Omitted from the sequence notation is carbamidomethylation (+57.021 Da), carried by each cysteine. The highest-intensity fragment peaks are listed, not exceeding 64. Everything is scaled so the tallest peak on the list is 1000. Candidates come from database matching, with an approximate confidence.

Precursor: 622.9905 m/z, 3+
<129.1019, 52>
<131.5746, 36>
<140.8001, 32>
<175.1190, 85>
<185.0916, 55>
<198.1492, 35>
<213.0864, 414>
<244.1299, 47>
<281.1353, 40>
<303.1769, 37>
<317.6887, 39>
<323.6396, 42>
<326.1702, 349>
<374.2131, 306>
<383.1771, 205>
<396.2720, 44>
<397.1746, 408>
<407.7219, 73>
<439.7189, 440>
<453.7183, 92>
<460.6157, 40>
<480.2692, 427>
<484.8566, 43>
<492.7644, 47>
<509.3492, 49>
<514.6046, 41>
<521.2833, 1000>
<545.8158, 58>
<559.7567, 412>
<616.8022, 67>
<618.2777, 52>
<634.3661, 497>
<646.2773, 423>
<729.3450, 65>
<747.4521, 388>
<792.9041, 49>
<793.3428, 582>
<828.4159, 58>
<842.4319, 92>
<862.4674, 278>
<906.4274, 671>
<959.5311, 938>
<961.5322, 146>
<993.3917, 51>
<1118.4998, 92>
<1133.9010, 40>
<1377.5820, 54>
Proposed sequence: Q(+0.98)IMHHFIPDLLFAQR
Confidence: tentative
Other contenders: QIMHHFIPDLLFAQR via the M+1 peak, doubtful
The extra dalton could be deamidation or an isotope peak.
Species: Homo sapiens
Measured neutral mass: 1865.950 Da
Fragment ions for the leading candidate: 521.2833 y4; 959.5311 y8; 634.3661 y5; 480.2692 y8^2; 213.0864 internal PD; 747.4521 y6; 326.1702 internal IPD; 374.2131 y3; 175.1190 y1; 185.0916 internal PD-CO; 317.6887 y5^2; 303.1769 y2

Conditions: This sample is of Homo sapiens origin. Sample conditions: strain: U2OS; treatment: hydroxyurea; time: 24 h; extract: His10-SUMO-2 conjugate purification (denaturing). Digestion protease: trypsin. Fragmentation: HCD.